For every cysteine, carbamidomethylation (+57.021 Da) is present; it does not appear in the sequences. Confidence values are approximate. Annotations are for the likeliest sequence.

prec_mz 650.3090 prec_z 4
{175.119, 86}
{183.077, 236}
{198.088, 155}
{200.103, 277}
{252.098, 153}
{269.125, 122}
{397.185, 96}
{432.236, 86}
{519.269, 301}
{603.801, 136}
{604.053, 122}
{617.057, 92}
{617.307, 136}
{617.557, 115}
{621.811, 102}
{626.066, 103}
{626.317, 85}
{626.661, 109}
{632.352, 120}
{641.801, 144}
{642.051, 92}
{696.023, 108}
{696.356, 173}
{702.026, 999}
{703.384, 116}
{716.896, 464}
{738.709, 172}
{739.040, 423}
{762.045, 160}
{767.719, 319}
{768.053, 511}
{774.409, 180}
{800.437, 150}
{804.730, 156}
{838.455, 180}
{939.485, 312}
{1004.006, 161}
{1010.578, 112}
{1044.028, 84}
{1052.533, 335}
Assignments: y1 +R at 175.119, y3 +WA at 432.236, y4 +S at 519.269, y5 +L at 632.352, y6 +A at 703.384, y7 +P at 800.437, y9 +PL at 1010.578, y12++ +HER at 716.896, y13++ +D at 774.409, y14++ +K at 838.455, y16++ +SD at 939.485, y16+++ at 626.661, y17++ +E at 1004.006, y18++ +P at 1052.533, y18+++ at 702.026, b2 +AQ at 200.103, y18-NH3++ at 1044.028, b2-NH3 at 183.077, b3-H3PO4 at 269.125, b4-H3PO4 at 397.185
Putative peptide: AQS(ph)QPESDKDHERPLPALSWAR
Estimated confidence: 0.99
Lower-ranked matches: none close
Theoretical neutral mass: 2597.2024 Da
Error: +1.7 ppm
Explained intensity: 57%
Backbone bonds with an ion: 14 of 21
Protein: Membrane-associated phosphatidylinositol transfer protein 3 (Pitpnm3, Q3UHE1)
Protein's organism: Mus musculus

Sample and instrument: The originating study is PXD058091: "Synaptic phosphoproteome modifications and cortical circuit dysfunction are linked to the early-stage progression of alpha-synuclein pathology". Sample from Mus musculus. Proteins were proteolysed with trypsin. Mass spectrometer Orbitrap Fusion Lumos, fragmentation HCD.